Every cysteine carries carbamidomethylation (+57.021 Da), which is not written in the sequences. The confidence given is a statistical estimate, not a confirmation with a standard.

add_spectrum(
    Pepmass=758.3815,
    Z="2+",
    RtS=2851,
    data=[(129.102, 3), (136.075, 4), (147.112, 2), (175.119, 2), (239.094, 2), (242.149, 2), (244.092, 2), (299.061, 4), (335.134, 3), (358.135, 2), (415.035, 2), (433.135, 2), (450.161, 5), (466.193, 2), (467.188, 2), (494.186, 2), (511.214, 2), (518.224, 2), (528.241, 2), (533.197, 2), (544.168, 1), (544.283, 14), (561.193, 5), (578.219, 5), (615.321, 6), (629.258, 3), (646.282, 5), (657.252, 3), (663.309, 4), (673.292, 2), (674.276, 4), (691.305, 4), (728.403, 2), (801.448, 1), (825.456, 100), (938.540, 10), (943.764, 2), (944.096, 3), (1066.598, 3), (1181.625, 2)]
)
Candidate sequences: {"YGNDQIPLAPNTGR": "99%"}
Mods: none
Molecular formula: C65H102N20O22
Matched intensity: 80%
Bond coverage: 8 of 13
Protein: Bifunctional apoptosis regulator (BFAR, Q9NZS9)
Residues whose order the peaks leave open: Y1-N3, P10-G13
Marked peaks: 136.075 [immonium Y] | 175.119 [y1] | 242.149 [internal QI] | 244.092 [internal DQ] | 335.134 [b3] | 358.135 [internal NDQ] | 433.135 [b4-NH3] | 450.161 [b4] | 544.283 [y5] | 561.193 [b5-NH3] | 578.219 [b5] | 615.321 [y6] | 663.309 [a6] | 673.292 [b6-H2O] | 674.276 [b6-NH3] | 691.305 [b6] | 728.403 [y7] | 825.456 [y8] | 938.540 [y9] | 1066.598 [y10] | 1181.625 [y11]

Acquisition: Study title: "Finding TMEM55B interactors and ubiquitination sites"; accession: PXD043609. Biological source: Homo sapiens. The sample: strain: U2OS; material: cells; genotype: overexpression of TMEM55B-GFP; extract: GFP immunoprecipitation, gel bands. For digestion, trypsin was used. The instrument was Orbitrap Fusion Lumos, and the fragmentation method was HCD.